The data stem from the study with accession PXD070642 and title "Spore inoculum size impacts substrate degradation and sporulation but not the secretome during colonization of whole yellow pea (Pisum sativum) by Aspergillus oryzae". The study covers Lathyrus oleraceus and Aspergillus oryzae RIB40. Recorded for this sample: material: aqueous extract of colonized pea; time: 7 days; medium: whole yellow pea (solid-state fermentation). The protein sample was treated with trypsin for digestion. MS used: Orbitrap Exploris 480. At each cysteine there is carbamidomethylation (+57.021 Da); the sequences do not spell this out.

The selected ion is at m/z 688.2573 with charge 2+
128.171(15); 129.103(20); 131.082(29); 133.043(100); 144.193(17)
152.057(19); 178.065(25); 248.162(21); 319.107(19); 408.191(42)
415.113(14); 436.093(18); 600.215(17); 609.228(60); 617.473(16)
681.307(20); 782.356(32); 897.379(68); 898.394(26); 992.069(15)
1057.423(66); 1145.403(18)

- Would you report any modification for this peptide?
  None.

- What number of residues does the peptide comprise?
  It contains 11 residues.

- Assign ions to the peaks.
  {"y1-H2O": 129.103, "a2": 131.082, "immonium C(cam)": 133.043, "y2": 248.162, "b3": 319.107, "y3": 408.191, "y9-H2O^2": 600.215, "y9^2": 609.228, "y5": 681.307, "y6": 782.356, "y7": 897.379, "y8": 1057.423}

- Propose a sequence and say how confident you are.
  SACCDTCLCTK 0.99

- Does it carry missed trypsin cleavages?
  None present.